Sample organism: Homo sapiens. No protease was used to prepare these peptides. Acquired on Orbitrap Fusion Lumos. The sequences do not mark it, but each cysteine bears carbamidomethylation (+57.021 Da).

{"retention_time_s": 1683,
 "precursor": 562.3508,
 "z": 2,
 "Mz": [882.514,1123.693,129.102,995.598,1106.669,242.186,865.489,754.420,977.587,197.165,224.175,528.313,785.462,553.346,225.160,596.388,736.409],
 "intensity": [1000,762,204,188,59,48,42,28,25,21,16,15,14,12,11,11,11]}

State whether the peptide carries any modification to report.
No, none.

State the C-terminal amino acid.
K, lysine.

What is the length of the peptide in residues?
Its length is 10 residues.

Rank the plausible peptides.
KLPTRPGLNK
Est. probability: 99%
Other candidates: none close

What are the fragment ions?
ion	m/z
y5	528.313
y7	785.462
y8	882.514
y9	995.598
b2	242.186
b5	596.388
b9	977.587
y1-H2O	129.102
y8-NH3	865.489
b2-H2O	224.175
b2-NH3	225.160
precursor-H2O 2+	553.346
precursor	1123.693